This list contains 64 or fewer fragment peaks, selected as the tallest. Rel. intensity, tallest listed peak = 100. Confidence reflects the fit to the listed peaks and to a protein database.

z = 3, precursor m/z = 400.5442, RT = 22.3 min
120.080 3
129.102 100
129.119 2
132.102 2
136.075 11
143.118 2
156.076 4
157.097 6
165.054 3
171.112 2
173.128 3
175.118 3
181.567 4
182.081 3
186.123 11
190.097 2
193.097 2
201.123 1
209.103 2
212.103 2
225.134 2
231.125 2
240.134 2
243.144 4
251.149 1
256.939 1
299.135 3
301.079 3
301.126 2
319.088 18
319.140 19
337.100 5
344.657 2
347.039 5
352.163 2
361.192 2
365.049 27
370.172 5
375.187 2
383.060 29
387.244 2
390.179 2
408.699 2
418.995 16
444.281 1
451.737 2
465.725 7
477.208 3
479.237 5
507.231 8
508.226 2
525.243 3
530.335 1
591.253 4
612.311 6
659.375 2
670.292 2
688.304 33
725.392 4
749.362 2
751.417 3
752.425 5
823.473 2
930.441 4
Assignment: GVIGGKPNSAHY
ID confidence: 99%
Calculated mass: 1198.6095 Da; Error: +1.1 ppm; Explained intensity: 56%; Cleavages seen: 9 of 11; Neutral mass: 1198.611 Da
Peak assignments: a2+ = 129.10, y6+ = 688.30, y2+ = 319.14, internal-GK = 186.12, immonium Y = 136.08, internal-PNSAH = 507.23, y9++ = 465.73, b2+ = 157.10, internal-PNSA = 370.17, internal-GGK = 243.14, y5+ = 591.25, y9+ = 930.44, y1+ = 182.08, internal-PNS = 299.14, y4+ = 477.21, internal-IG = 171.11, y3+ = 390.18, y2-H2O+ = 301.13, internal-AH = 209.10, y6-H2O+ = 670.29, internal-PN = 212.10, y6++ = 344.66, y7++ = 408.70, internal-IG-CO = 143.12

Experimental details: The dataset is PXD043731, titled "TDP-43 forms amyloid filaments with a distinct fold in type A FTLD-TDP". Sample organism: Homo sapiens. Digest: chymotrypsin. The peptide ions were fragmented by HCD; the mass spectrometer was Orbitrap Eclipse.